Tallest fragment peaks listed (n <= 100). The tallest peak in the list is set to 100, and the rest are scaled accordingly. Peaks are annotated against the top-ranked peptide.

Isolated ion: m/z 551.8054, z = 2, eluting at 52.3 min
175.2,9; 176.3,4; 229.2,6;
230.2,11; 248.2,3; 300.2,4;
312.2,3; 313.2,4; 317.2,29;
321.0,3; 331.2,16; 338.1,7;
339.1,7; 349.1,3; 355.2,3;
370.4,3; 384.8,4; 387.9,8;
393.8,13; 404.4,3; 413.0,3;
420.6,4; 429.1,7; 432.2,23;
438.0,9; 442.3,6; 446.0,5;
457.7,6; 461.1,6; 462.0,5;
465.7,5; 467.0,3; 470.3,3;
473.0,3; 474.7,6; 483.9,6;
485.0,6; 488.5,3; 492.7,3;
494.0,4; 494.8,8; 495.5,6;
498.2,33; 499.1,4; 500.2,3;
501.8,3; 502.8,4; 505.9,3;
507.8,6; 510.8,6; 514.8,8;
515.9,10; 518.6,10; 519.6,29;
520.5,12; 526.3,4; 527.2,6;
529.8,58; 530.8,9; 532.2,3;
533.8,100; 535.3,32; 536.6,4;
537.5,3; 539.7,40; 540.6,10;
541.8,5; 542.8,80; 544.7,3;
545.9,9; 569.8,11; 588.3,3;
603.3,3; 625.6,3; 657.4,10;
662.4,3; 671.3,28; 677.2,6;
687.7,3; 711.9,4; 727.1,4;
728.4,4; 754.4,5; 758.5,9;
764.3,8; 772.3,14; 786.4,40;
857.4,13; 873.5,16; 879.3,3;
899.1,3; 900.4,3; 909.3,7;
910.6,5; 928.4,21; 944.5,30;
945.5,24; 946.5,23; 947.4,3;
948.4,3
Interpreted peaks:
175.2	y1
317.2	y3
671.3	y6
772.3	y7
331.2	b1
432.2	b2
657.4	b4
786.4	b5
857.4	b6
928.4	b7
429.1	y4-NH3
754.4	y7-H2O
542.8	precursor-H2O++
Proposed peptides:
* [+229.1629]-TTPQEAAR (0.98)
Theoretical neutral mass: 1101.5981 Da | Precursor error: -1.7 ppm | Intensity explained: 27% | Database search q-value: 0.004 | Measured neutral mass: 1101.596 Da | Specificity: one end was not made by the enzyme

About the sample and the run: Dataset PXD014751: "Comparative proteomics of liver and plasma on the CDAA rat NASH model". Sample source (organism): Rattus norvegicus. Recorded for this sample: strain: Han Wistar (RjHan:WI); time: 12 weeks on diet; diet: CDAA and CSAA animals mixed in one TMT plex. Digestion enzyme: trypsin. Precursors were fragmented using CID; instrument: Orbitrap Fusion Lumos. MS2 resolution: low (0.5 m/z tolerance).